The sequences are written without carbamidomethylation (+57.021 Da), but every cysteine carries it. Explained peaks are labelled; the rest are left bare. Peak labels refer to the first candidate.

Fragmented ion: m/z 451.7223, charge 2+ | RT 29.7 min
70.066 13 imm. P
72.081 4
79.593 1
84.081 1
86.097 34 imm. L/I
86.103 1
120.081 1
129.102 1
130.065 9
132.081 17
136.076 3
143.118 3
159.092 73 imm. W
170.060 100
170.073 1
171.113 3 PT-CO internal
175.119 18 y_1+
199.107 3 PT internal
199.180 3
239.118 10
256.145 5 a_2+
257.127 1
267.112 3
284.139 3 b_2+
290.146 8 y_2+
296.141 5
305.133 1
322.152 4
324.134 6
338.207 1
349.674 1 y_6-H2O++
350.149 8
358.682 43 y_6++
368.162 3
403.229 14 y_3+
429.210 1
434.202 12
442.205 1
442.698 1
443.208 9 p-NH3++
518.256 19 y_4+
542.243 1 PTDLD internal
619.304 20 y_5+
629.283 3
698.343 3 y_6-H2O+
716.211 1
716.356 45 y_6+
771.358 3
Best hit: WPTDLDR
How sure: confident, 99%
Competing matches: none in contention
Monoisotopic mass: 901.4294 Da | Precursor mass error: +0.7 ppm | Backbone bonds with an ion: 6 of 6 | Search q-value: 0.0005 | Neutral mass: 901.430 Da | Order not shown by the fragments: none

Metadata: Organism(s): Psylliodes chrysocephalus. Conditions of this sample: material: whole body, adult females (pool of 4). Proteins were proteolysed with trypsin. The instrument in this experiment was Q Exactive; ions were fragmented by HCD.